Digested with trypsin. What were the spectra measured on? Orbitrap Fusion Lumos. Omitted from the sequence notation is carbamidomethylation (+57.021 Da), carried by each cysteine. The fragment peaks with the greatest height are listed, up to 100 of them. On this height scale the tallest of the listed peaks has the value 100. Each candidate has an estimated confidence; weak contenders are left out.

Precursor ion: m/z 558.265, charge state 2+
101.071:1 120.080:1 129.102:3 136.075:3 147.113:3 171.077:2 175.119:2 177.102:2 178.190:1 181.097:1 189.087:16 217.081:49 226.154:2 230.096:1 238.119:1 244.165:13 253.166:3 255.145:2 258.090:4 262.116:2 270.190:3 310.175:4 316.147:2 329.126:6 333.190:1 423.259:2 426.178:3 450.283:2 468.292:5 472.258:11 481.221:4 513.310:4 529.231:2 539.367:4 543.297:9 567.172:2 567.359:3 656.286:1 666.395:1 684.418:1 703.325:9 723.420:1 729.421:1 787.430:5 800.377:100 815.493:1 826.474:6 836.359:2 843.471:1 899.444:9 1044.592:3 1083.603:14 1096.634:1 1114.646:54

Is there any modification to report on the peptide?
No, none to report.

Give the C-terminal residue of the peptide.
K (lysine).

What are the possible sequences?
#1 SEVPCAPMPK (near certain)

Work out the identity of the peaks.
129.102 (y1-H2O); 147.113 (y1); 189.087 (a2); 217.081 (b2); 226.154 (y2-H2O); 230.096 (internal PC-CO); 244.165 (y2); 258.090 (internal PC); 316.147 (b3); 329.126 (internal PCA); 426.178 (internal PCAP); 472.258 (y4); 543.297 (y5); 703.325 (y6); 800.377 (y7); 899.444 (y8)

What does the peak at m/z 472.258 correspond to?
The identity of the m/z 472.258 peak is y4: the last 4 residues (PMPK), charge 1+.

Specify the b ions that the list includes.
b2 and b3.